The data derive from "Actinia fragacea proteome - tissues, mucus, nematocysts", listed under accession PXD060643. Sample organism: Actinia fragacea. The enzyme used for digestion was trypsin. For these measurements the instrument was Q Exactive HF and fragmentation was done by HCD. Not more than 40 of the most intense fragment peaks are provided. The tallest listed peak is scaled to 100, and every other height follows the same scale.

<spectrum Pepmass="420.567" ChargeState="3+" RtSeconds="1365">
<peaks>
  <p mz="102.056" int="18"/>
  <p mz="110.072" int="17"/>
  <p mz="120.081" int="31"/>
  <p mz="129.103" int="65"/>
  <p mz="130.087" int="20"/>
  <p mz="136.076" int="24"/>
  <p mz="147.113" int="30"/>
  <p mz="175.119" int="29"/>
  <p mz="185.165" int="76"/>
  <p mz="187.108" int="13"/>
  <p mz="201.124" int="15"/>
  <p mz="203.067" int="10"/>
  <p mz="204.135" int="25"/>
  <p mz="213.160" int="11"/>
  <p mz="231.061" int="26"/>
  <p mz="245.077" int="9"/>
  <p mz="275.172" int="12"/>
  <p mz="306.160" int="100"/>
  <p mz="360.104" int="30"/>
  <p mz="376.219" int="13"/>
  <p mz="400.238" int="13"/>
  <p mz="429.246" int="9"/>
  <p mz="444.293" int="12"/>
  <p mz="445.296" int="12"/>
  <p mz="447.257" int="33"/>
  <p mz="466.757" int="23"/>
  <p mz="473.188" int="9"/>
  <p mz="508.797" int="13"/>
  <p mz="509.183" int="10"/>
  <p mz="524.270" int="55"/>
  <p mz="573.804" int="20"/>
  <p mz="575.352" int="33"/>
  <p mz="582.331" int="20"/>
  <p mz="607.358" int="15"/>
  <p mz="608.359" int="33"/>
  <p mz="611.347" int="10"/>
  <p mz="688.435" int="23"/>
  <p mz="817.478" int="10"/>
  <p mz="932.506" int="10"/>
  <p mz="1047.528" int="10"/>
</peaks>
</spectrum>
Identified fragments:
- 147.11: y1 +K
- 204.14: y2 +G
- 275.17: y3 +A
- 376.22: y4 +T
- 447.26: y5 +A
- 575.35: y6 +K
- 688.44: y7 +L
- 817.48: y8 +E
- 932.51: y9 +D
- 466.76: y9^2
- 1047.53: y10 +D
- 524.27: y10^2
- 573.80: y11^2 +V
- 213.16: b2 +LV
- 129.10: y1-H2O
- 130.09: y1-NH3
- 187.11: y2-NH3
- 429.25: y5-H2O
- 400.24: y8-H2O^2
- 185.17: a2
- 203.07: internal DD-CO
- 231.06: internal DD
- 245.08: internal DE
- 360.10: internal DDE
- 473.19: internal DDEL
- 102.06: immonium E
Putative IDs: {"LVDDELKATAGK": "99%"}
Mods: none
Elemental formula: C54H94N14O20
Calculated monoisotopic mass: 1258.6769 Da
Share of listed intensity explained: 64%
Bond coverage: 11 of 11
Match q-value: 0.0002
Source protein: Uncharacterized protein LOC116287130 isoform X1 (LOC116287130, A0A6P8HAV6)
Location: 432-443
Residues whose order the peaks leave open: none